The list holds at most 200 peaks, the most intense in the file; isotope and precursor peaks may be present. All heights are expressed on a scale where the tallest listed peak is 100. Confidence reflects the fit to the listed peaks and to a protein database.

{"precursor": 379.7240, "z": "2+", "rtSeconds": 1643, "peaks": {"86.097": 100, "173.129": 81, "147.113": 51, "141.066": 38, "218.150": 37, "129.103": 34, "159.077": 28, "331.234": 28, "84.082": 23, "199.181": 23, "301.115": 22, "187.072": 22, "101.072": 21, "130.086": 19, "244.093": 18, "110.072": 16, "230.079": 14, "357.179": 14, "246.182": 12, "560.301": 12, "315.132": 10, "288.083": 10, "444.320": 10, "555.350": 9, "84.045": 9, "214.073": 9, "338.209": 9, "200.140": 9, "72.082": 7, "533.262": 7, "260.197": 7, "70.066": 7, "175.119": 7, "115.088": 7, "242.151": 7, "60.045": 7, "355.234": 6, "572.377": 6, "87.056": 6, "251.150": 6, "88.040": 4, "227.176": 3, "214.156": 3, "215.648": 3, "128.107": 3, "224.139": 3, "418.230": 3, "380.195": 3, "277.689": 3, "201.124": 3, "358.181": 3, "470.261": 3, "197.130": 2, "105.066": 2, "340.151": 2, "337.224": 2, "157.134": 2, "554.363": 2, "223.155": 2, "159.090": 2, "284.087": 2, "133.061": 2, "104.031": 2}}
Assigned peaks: {"147.113": "y1+", "218.150": "y2+", "331.234": "y3+", "444.320": "y4+", "572.377": "y5+", "187.072": "b2+", "315.132": "b3+", "129.103": "y1-H2O+", "130.086": "y1-NH3+", "200.140": "y2-H2O+", "201.124": "y2-NH3+", "555.350": "y5-NH3+", "159.077": "a2+", "355.234": "internal-QLL", "357.179": "internal-DQL", "470.261": "internal-DQLL", "84.045": "imm(Q-NH3)", "84.082": "imm(K-NH3)", "86.097": "imm(L/I)", "88.040": "imm(D)", "101.072": "imm(Q)", "358.181": "internal-DQL isotope"}
Assignment: ADQLLAK
Confidence in the match: strong
Modified residues: none
Elemental formula: C33H59N9O11
Calculated monoisotopic mass: 757.4334 Da
Precursor error: +0.1 ppm
Precursor neutral mass: 757.433 Da

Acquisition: Organism: Dreissena polymorpha. Proteins were subjected to digestion with trypsin. What were the spectra measured on? Q Exactive HF.